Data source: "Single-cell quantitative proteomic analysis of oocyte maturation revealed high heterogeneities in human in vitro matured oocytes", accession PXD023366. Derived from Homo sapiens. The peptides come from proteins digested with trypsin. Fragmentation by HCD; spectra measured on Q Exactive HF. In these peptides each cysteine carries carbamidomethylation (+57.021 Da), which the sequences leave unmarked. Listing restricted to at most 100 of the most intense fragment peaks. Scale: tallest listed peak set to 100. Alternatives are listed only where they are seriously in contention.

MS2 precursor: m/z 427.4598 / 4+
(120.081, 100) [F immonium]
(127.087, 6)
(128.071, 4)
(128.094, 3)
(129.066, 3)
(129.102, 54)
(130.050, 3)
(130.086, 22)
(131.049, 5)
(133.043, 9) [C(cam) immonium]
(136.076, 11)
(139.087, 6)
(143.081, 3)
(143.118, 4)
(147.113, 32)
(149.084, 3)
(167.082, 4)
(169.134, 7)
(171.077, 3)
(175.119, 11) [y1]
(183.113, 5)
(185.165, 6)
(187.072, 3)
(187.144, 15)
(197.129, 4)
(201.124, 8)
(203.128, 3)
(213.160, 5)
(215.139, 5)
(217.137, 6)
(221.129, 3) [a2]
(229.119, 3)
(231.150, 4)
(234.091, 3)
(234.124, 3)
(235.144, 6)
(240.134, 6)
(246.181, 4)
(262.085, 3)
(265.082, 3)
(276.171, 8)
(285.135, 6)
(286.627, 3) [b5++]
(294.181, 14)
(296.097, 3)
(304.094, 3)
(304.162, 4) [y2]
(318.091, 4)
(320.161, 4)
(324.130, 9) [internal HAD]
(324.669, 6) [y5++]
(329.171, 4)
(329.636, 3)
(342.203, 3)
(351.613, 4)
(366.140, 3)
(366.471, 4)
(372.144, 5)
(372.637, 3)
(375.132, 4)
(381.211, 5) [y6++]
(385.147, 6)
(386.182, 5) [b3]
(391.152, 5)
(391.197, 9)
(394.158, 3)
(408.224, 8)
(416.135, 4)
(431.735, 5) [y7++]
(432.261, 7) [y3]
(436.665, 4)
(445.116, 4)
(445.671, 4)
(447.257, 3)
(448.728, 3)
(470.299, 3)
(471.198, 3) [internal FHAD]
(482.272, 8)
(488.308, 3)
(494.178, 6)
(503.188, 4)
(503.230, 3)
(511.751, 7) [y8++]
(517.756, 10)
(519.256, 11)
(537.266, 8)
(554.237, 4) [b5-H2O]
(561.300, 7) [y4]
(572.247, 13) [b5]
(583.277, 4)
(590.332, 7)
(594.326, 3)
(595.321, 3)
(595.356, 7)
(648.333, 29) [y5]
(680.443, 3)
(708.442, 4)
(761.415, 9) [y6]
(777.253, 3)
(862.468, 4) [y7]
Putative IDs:
1. TFHADICTLSEKER (0.99)
Formula: C72H115N21O25S
Error: +0.4 ppm
Share of listed intensity explained: 33%
Bonds covered: 10 of 13
Species: Homo sapiens
Neutral mass: 1705.810 Da
Specificity: one end was not made by the enzyme
Order not fixed by the main ion series: T1-H3, A4-D5